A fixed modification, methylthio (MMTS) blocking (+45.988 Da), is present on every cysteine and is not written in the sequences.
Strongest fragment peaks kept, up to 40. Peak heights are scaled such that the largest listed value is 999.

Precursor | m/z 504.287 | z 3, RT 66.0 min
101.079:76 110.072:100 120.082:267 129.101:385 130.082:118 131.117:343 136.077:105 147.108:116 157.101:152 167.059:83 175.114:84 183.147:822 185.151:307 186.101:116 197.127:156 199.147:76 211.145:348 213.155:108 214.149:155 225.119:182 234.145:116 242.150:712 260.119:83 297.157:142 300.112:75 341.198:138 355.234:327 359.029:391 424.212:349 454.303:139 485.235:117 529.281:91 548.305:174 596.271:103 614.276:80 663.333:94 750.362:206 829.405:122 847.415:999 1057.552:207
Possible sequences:
1. IQLVPLPSDGKESK, very strong
Mods: none
Elemental formula: C67H115N17O22
Calculated mass: 1509.8403 Da
Share of listed intensity explained: 53%
Cleavages seen: 8 of 13
Stretches of unproven order: I1-Q2, P5-L6, G10-E12, S13-K14
Marked peaks:
101.079 76 n/a
110.072 100 n/a
120.082 267 n/a
129.101 385 y1-H2O
130.082 118 n/a
131.117 343 n/a
136.077 105 n/a
147.108 116 n/a
157.101 152 n/a
167.059 83 n/a
175.114 84 n/a
183.147 822 n/a
185.151 307 n/a
186.101 116 n/a
197.127 156 int. VP
199.147 76 n/a
211.145 348 int. PL
213.155 108 n/a
214.149 155 n/a
225.119 182 n/a
234.145 116 y2
242.150 712 b2
260.119 83 n/a
297.157 142 n/a
300.112 75 n/a
341.198 138 n/a
355.234 327 b3
359.029 391 n/a
424.212 349 y8++
454.303 139 b4
485.235 117 int. PSDGK
529.281 91 y10++
548.305 174 y5
596.271 103 n/a
614.276 80 int. PSDGKE
663.333 94 y6
750.362 206 y7
829.405 122 y8-H2O
847.415 999 y8
1057.552 207 y10

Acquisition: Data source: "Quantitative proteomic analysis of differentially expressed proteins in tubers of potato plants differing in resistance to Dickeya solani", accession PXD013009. The analysed material came from Solanum tuberosum. The study compares tuber proteomes of potato cultivars and diploid Solanum hybrid clones that are highly resistant or susceptible to the soft-rot bacterium Dickeya solani. Tubers were wounded and inoculated with bacteria, mock-inoculated with water, or left intact, and sampled 8 hours later for label-free proteomics. Experimental condition: material: tuber tissue. Proteolysis was carried out with trypsin. The measurements were made on Q Exactive.